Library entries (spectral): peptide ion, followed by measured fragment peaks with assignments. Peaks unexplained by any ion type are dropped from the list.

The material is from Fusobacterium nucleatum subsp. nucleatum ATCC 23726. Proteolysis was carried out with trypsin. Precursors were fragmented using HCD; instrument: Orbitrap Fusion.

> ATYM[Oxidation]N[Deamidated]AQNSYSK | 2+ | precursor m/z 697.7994
129.103 17 y1-H2O
136.076 100 imm(Y)
145.097 12 a2
147.112 20 y1
173.093 11 b2
234.145 34 y2
311.106 11 internal YM[Oxidation]
318.146 33 b3-H2O
397.209 17 y3
484.241 15 y4
530.235 10 y9(2+)
598.289 20 y5
709.323 12 y6-NH3
726.352 20 y6
797.386 37 y7
895.369 13 y8-NH3
912.410 89 y8
995.443 17 y9-CH4SO
1059.451 23 y9
Conf.: 99%

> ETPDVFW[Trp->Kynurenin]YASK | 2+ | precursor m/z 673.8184
120.081 9 imm(F)
129.102 19 y1-H2O
130.086 7 y1-NH3
136.076 18 imm(Y)
147.113 14 y1
159.091 7 imm(W)
203.103 24 a2
213.088 100 b2-H2O
231.099 9 b2
234.146 23 y2
305.183 19 y3
312.157 34 internal PDV
338.153 18 internal FW[Trp->Kynurenin]
425.174 12 b4-H2O
468.248 25 y4
501.214 10 internal FW[Trp->Kynurenin]Y
558.775 19 y9(2+)
641.292 12 y5-NH3
649.302 8 internal PDVFW[Trp->Kynurenin]
658.324 20 y5
805.394 43 y6
904.458 27 y7
1019.485 34 y8
1116.545 20 y9
Conf.: 90%